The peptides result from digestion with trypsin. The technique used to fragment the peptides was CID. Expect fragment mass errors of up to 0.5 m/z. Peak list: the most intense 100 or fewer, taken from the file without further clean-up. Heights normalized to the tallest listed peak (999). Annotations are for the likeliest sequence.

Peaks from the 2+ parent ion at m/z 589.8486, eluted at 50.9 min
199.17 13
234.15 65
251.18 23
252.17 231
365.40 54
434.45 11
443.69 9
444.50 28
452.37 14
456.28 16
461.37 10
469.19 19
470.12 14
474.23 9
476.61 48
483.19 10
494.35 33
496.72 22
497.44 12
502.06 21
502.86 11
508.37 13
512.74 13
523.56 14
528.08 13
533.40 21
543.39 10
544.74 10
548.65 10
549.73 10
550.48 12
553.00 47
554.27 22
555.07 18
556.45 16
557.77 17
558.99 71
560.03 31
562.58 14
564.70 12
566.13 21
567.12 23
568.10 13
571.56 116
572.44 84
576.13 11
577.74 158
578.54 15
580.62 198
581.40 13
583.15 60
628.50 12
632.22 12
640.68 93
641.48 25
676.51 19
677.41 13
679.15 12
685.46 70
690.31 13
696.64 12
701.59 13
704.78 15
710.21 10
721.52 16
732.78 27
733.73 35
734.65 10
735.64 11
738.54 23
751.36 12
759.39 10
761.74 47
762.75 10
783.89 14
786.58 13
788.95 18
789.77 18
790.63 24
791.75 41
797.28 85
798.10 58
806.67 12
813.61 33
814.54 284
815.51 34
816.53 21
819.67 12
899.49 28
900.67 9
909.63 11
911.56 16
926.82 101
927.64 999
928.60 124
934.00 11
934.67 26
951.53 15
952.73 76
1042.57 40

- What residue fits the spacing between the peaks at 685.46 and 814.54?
  gap=129.08; residue=glutamate (E); residue mass=129.04

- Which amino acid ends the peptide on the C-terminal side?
  Lysine, K.

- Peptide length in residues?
  It contains 9 residues.

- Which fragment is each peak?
  y(2) (252.17), y(3) (365.40), y(4) (494.35), y(7) (952.73), y(8)^2 (533.40), b(5) (685.46), b(6) (814.54), b(7) (927.64), y(7)-18 (934.67), precursor-18^2 (580.62), b(6) isotope (815.51), b(7) isotope (928.60)

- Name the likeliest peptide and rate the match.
  LIYR(+10.01)EEIPK(+8.01)
Est. probability: 99%
Could also be: none in contention

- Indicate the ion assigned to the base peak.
  m/z: 927.64 | Ion: b(7) | Description: the first 7 residues (LIYREEI), charge 1+

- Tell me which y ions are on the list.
  y2, y3, y4, y7 and y8.

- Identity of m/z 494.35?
  The peak at m/z 494.35 is assigned to y(4), which represents the last 4 residues (EIPK), charge 1+.

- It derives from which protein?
  YlxR family protein (G0X02_06765, A0A6G4IU51), residues 86 to 94 (shared; other genes: 1).